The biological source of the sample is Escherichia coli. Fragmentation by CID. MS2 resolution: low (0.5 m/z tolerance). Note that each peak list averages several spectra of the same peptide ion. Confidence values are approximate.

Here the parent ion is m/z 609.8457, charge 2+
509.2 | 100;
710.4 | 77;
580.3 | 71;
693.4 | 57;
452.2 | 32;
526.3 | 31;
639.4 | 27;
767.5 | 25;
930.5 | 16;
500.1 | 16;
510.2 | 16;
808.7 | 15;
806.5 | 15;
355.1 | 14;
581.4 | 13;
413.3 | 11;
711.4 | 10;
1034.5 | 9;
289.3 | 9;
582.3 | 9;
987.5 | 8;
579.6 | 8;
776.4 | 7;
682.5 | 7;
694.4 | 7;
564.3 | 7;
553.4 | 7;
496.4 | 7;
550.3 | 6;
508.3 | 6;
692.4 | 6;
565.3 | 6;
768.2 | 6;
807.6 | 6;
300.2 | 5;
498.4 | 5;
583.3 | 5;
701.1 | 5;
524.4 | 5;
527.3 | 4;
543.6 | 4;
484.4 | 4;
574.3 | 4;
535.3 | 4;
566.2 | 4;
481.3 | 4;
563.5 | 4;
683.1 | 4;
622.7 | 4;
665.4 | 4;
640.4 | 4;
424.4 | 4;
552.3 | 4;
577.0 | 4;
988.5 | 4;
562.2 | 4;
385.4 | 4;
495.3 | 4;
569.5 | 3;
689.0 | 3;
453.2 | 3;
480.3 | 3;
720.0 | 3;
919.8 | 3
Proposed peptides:
#1 AIDLLLAGYGGR, 99%
Theoretical neutral mass: 1217.6768 Da | Species: Escherichia coli | Stretches of unproven order: G11-R12
Peak identities:
289.3 y(3)
300.2 b(3)
413.3 b(4)
452.2 y(4)
453.2 y(4) isotope
498.4 a(5)
508.3 b(5)-H2O
509.2 y(5)
510.2 y(5) isotope
526.3 b(5)
527.3 b(5) isotope
574.3 y(11)++
580.3 y(6)
581.4 y(6) isotope
639.4 b(6)
640.4 b(6) isotope
692.4 b(7)-H2O
693.4 y(7)
694.4 y(7) isotope
710.4 b(7)
711.4 b(7) isotope
767.5 b(8)
806.5 y(8)
807.6 y(8) isotope
930.5 b(9)
987.5 b(10)
988.5 b(10) isotope
1034.5 y(10)